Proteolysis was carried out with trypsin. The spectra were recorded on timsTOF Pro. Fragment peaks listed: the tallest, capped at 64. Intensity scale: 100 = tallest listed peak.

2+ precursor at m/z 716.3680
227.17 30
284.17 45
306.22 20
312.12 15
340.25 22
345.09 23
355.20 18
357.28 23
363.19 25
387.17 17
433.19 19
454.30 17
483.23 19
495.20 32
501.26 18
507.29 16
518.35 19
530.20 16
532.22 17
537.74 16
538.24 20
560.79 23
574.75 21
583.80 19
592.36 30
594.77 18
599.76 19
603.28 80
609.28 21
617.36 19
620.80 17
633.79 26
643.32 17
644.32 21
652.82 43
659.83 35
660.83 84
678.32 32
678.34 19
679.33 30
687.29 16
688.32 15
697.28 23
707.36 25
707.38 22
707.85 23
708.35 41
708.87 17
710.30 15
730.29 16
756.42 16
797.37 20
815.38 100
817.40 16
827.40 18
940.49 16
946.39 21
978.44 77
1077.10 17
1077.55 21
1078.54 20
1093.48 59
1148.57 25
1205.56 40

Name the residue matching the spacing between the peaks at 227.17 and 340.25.
The gap comes to 113.08. The residue that fits is leucine or isoleucine (L/I), residue mass 113.08.

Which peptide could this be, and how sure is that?
LLLNYHDAHAHK [almost certain, 99%]

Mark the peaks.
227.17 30 b2
284.17 45 y2
306.22 20 unknown
312.12 15 unknown
340.25 22 b3
345.09 23 unknown
355.20 18 y3
357.28 23 unknown
363.19 25 unknown
387.17 17 unknown
433.19 19 unknown
454.30 17 b4
483.23 19 unknown
495.20 32 unknown
501.26 18 unknown
507.29 16 unknown
518.35 19 unknown
530.20 16 unknown
532.22 17 unknown
537.74 16 y9-H2O^2
538.24 20 y9-NH3^2
560.79 23 unknown
574.75 21 unknown
583.80 19 unknown
592.36 30 unknown
594.77 18 y10-NH3^2
599.76 19 unknown
603.28 80 y10^2
609.28 21 unknown
617.36 19 b5
620.80 17 unknown
633.79 26 unknown
643.32 17 b11^2
644.32 21 unknown
652.82 43 unknown
659.83 35 y11^2
660.83 84 unknown
678.32 32 unknown
678.34 19 y6
679.33 30 unknown
687.29 16 unknown
688.32 15 unknown
697.28 23 unknown
707.36 25 unknown
707.38 22 precursor-H2O^2
707.85 23 precursor-NH3^2
708.35 41 unknown
708.87 17 unknown
710.30 15 unknown
730.29 16 unknown
756.42 16 unknown
797.37 20 y7-H2O
815.38 100 y7
817.40 16 unknown
827.40 18 unknown
940.49 16 b8
946.39 21 unknown
978.44 77 y8
1077.10 17 unknown
1077.55 21 b9
1078.54 20 unknown
1093.48 59 unknown
1148.57 25 b10
1205.56 40 y10

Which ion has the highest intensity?
The annotation at m/z 815.38 is y7, which stands for the last 7 residues (HDAHAHK), charge 1+.